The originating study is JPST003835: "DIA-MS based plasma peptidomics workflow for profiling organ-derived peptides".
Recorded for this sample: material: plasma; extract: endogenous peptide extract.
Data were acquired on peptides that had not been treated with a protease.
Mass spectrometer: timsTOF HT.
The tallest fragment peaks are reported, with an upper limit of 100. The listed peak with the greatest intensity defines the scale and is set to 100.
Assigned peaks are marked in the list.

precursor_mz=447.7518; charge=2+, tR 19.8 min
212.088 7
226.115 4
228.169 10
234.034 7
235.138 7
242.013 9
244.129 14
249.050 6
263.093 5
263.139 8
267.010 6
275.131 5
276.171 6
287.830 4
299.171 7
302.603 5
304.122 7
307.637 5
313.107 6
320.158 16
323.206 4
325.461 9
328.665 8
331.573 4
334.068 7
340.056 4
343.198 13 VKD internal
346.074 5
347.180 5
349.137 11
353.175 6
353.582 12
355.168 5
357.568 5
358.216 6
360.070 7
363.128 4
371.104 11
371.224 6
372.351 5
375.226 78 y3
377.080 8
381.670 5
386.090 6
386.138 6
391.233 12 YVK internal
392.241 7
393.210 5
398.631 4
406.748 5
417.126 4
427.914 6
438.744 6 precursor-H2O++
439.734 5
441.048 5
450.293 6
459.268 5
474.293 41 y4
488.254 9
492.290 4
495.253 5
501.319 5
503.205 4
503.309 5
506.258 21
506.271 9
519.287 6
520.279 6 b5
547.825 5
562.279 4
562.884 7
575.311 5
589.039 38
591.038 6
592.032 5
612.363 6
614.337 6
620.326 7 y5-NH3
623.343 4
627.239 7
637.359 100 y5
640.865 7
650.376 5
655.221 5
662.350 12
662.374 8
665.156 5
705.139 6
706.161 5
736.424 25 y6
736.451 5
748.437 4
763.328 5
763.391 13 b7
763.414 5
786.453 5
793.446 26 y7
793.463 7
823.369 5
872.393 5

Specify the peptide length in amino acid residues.
Number of residues: 8.

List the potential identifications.
TGVYVKDL
How sure: 0.99

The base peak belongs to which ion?
m/z 637.359 is y5: the last 5 residues (YVKDL), charge 1+.

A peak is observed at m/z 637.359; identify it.
m/z 637.359 is y5: the last 5 residues (YVKDL), charge 1+.